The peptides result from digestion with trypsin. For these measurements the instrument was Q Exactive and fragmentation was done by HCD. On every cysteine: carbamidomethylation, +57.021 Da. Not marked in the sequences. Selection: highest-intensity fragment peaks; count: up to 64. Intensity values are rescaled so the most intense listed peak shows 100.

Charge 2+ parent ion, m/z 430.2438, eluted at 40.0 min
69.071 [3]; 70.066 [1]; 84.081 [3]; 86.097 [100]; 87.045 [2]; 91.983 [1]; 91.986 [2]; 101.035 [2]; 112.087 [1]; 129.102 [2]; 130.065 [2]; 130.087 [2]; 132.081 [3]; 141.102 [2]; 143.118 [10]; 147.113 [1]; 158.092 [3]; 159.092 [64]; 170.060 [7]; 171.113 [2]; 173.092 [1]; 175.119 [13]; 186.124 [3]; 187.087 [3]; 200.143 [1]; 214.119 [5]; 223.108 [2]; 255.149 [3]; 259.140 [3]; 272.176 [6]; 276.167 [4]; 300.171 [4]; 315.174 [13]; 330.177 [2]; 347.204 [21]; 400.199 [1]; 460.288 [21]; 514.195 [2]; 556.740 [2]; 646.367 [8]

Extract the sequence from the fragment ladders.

With a charge of 2+, the precursor at m/z 430.2438 amounts to 858.473 Da as a neutral molecule.

y ladder, read from the C-terminal end, beginning with water plus a proton (19.018):
y1 175.119: +156.101 = R
y2 276.167: +101.048 = T
y3 347.204: +71.037 = A
y4 460.288: +113.084 = L/I
y5 646.367: +186.079 = W
Going from the last y ion to the whole peptide (MH+): 213.11 = maybe G + R, or N + V; order not shown

Reading the b ions from the N-terminus, with a proton (1.007) as the start:
b1 101.035: +100.028 = G with the terminal +43.01
b2 214.119: +113.084 = L/I
b3 400.199: +186.080 = W

The assignment is [Carbamyl]-GIWLATR, and calculation gives its mass as 858.471 Da. Note that the steps do not separate L from I.

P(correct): 90%
Peak identities:
86.097: imm. L/I
159.092: imm. W
347.204: y3
460.288: y4
315.174: y5-NH3(2+)
175.119: y1
646.367: y5
272.176: IW-CO internal
214.119: b2
276.167: y2
300.171: IW internal
158.092: y1-NH3
259.140: y2-NH3
186.124: a2
101.035: b1
330.177: y3-NH3
112.087: imm. R-NH3
173.092: AT internal
400.199: b3